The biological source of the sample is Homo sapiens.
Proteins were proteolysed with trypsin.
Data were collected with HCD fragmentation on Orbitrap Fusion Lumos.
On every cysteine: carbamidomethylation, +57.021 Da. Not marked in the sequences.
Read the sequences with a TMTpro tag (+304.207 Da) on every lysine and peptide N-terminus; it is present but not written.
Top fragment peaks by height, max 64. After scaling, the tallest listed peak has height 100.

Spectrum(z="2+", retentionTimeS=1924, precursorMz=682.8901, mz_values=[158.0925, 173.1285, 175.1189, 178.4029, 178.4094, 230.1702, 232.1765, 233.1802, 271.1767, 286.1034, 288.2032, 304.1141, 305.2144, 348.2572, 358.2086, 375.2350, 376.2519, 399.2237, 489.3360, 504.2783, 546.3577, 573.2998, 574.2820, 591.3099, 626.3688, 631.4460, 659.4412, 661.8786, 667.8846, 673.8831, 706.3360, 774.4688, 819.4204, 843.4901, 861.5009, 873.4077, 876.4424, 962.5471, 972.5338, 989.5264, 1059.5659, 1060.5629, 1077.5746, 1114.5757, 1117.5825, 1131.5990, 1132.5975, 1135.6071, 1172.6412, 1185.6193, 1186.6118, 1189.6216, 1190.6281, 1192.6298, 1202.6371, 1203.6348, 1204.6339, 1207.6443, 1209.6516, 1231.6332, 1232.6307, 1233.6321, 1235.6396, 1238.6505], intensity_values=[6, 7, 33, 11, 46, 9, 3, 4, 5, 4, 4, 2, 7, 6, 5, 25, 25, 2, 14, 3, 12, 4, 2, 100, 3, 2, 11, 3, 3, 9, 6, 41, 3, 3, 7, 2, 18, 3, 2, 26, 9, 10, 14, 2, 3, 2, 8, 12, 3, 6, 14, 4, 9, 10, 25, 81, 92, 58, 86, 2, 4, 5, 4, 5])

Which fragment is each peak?
175.1189 = y1, 288.2032 = y2, 375.2350 = y3, 504.2783 = y4, 591.3099 = y5, 706.3360 = y6, 819.4204 = y7, 876.4424 = y8, 989.5264 = y9, 376.2519 = b1, 489.3360 = b2, 546.3577 = b3, 659.4412 = b4, 774.4688 = b5, 861.5009 = b6, 1077.5746 = b8, 158.0925 = y1-17, 271.1767 = y2-17, 358.2086 = y3-17, 573.2998 = y5-18, 574.2820 = y5-17, 843.4901 = b6-18, 972.5338 = b7-18, 1059.5659 = b8-18, 1172.6412 = b9-18, 348.2572 = a1, 631.4460 = a4, 673.8831 = precursor-18(2+), 286.1034 = int(SES-18), 304.1141 = int(SES), 399.2237 = int(LGLD), 305.2144 = whole tag, 1060.5629 = b8-18 iso1

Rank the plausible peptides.
1) ALGLDSESIR: 0.99

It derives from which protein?
Zinc finger CCCH domain-containing protein 7B (ZC3H7B, Q9UGR2), residues 108 to 117.

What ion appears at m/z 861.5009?
m/z 861.5009, ion b6, the first 6 residues (ALGLDS), charge 1+.

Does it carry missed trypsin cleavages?
Count: 0.

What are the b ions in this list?
b1, b2, b3, b4, b5, b6 and b8.